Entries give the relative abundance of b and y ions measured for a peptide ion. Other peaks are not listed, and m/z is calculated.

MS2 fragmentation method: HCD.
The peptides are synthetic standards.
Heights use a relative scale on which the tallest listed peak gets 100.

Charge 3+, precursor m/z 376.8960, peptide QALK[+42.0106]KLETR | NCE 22
408.751  100% y(6)^2+
465.293  76% y(7)^2+
323.698  55% y(5)^2+
405.209  39% y(3)
518.293  31% y(4)
276.167  26% y(2)
500.811  25% y(8)^2+
646.388  12% y(5)
313.187  10% b(3)
259.650  9% y(4)^2+
175.119  2% y(1)
200.103  2% b(2)

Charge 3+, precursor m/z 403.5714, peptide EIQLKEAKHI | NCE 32
269.161  100% y(2)
363.219  36% y(6)^2+
597.336  33% y(5)
419.761  25% y(7)^2+
725.430  22% y(6)
132.102  19% y(1)
468.293  19% y(4)
234.650  15% y(4)^2+
397.256  14% y(3)
483.790  13% y(8)^2+
838.515  4% y(7)
540.332  3% y(9)^2+
243.134  2% b(2)
539.306  2% b(9)^2+

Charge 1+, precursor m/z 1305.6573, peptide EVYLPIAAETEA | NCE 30
392.182  100% b(3)
801.399  49% y(8)
229.118  43% b(2)
505.266  23% b(4)
602.318  22% b(5)
786.440  11% b(7)
320.145  6% y(3)
591.262  6% y(6)
715.403  6% b(6)
857.477  6% b(8)
914.483  5% y(9)

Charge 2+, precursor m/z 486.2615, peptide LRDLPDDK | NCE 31
710.383  100% b(6)
262.140  79% y(2)
825.410  41% b(7)
147.113  28% y(1)
498.303  26% b(4)
385.219  22% b(3)
474.219  12% y(4)
587.304  5% y(5)
270.192  4% b(2)
377.167  3% y(3)
702.330  3% y(6)
595.356  2% b(5)

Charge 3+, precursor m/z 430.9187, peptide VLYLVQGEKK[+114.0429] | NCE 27
213.160  100% b(2)
575.315  92% y(4)
802.442  78% y(6)
376.223  50% b(3)
703.373  43% y(5)
518.293  28% y(3)
401.725  26% y(6)^2+
389.251  22% y(2)
539.798  19% y(8)^2+
261.156  18% y(1)
915.526  18% y(7)
489.307  15% b(4)
352.190  14% y(5)^2+
458.267  9% y(7)^2+
588.376  3% b(5)
596.340  3% y(9)^2+
259.650  2% y(3)^2+
1078.589  1% y(8)

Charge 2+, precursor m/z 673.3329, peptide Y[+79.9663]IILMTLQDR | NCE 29
876.461  100% y(7)
763.377  89% y(6)
357.121  84% b(2)
632.336  53% y(5)
989.545  49% y(8)
470.205  48% b(3)
175.119  15% y(1)
531.289  13% y(4)
583.289  13% b(4)
418.204  10% y(3)

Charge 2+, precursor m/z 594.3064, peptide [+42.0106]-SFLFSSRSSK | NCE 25
798.410  100% y(7)
651.342  75% y(6)
390.202  70% b(3)
456.251  37% y(8)^2+
277.118  36% b(2)
529.785  36% y(9)^2+
399.709  19% y(7)^2+
564.310  18% y(5)
911.495  16% y(8)
147.113  11% y(1)
537.271  11% b(4)
1041.500  9% b(9)
321.177  7% y(3)
234.145  6% y(2)
477.278  5% y(4)
867.436  5% b(7)
954.468  3% b(8)
624.303  2% b(5)
1058.563  2% y(9)
477.738  1% b(8)^2+

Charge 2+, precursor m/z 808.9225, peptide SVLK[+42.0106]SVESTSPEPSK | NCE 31
1147.548  100% y(11)
331.198  55% y(3)
961.447  47% y(9)
557.293  41% y(5)
832.405  33% y(8)
1060.516  32% y(10)
187.108  29% b(2)
1317.653  25% y(12)
644.325  19% y(6)
470.297  13% b(4)
300.192  12% b(3)
745.373  11% y(7)
1430.737  9% y(13)
659.330  6% y(12)^2+
234.145  5% y(2)
715.872  5% y(13)^2+
147.113  4% y(1)
460.240  2% y(4)
785.440  2% b(7)

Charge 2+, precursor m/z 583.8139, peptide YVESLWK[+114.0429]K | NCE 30
904.489  100% y(6)
263.139  43% b(2)
775.446  40% y(5)
575.330  31% y(3)
389.251  22% y(2)
688.414  12% y(4)
1003.557  12% y(7)
392.182  7% b(3)
147.113  5% y(1)
479.214  4% b(4)
502.282  3% y(7)^2+
452.748  1% y(6)^2+
1020.515  1% b(7)

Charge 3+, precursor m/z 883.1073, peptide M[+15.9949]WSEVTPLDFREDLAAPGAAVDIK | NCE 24
949.505  100% y(18)^2+
1000.028  93% y(19)^2+
1157.600  87% y(22)^2+
334.122  67% b(2)
1049.563  40% y(20)^2+
786.923  33% y(15)^2+
1114.084  33% y(21)^2+
770.441  27% y(8)
260.197  20% y(2)
421.154  20% b(3)
550.197  20% b(4)
649.265  20% b(5)
750.313  13% b(6)
1250.640  13% y(23)^2+
841.478  7% y(9)
844.436  7% y(16)^2+

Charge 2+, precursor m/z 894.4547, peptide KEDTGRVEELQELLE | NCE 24
764.386  100% b(13)^2+
820.928  99% b(14)^2+
707.844  42% b(12)^2+
373.172  9% b(3)
643.323  9% b(11)^2+
261.145  7% y(2)
1157.580  4% b(10)
374.229  3% y(3)
503.271  3% y(4)
631.330  3% y(5)
915.453  3% b(8)
1044.496  3% b(9)
1285.638  3% b(11)
1415.738  3% y(12)
579.293  1% b(10)^2+
744.414  1% y(6)
786.410  1% b(7)